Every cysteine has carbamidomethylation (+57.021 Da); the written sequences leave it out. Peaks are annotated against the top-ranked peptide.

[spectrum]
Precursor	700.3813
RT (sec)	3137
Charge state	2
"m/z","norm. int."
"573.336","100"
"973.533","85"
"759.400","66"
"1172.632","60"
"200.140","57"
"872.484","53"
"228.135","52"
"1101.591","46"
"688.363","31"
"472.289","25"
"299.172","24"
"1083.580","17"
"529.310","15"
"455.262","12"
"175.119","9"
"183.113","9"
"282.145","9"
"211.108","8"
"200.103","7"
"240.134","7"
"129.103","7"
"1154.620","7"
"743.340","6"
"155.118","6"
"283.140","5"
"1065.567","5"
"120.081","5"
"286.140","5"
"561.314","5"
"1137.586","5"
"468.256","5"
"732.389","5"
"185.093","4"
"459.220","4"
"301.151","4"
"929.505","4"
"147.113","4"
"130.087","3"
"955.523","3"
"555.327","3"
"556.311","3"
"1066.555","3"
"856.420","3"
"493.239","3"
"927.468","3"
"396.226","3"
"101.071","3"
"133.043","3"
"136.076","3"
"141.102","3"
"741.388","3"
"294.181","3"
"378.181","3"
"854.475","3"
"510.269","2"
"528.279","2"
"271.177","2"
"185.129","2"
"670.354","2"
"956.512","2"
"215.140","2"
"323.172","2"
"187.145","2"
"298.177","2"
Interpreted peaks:
y1 +R 175.119
y4 +PSL 472.289
y5 +T 573.336
y6 +D 688.363
y7 +A 759.400
y8 +L 872.484
y9 +T 973.533
y10 +Q 1101.591
y11 +A 1172.632
b2 +NL 228.135
b3 +A 299.172
b5 +QT 528.279
y4-NH3 455.262
y5-H2O 555.327
y5-NH3 556.311
y6-H2O 670.354
y7-H2O 741.388
y8-H2O 854.475
y9-H2O 955.523
y9-NH3 956.512
y10-H2O 1083.580
y11-H2O 1154.620
b2-NH3 211.108
b3-NH3 282.145
b5-H2O 510.269
a2 200.140
a3 271.177
internal PS 185.093
internal LA 185.129
internal TL-CO 187.145
internal AQ 200.103
internal TL 215.140
internal AQT-H2O 283.140
internal TPS 286.140
internal PSL 298.177
internal AQT 301.151
immonium Q 101.071
Top hit: NLAQTLADTPSLR
ID confidence: 99%
Mods: none
Monoisotopic mass: 1398.7467 Da
Cleavages seen: 9 of 12
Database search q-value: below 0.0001
Protein: Uncharacterized protein (FUT82_06750, A0A0B7GW28)
Position in protein: 587-599
Precursor neutral mass: 1398.748 Da

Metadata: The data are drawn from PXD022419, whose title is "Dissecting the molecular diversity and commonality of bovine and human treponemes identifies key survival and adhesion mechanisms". Sample details: organism: Treponema phagedenis; material: cell pellet. Peptides were produced with trypsin as the protease. The instrument in this experiment was Q Exactive.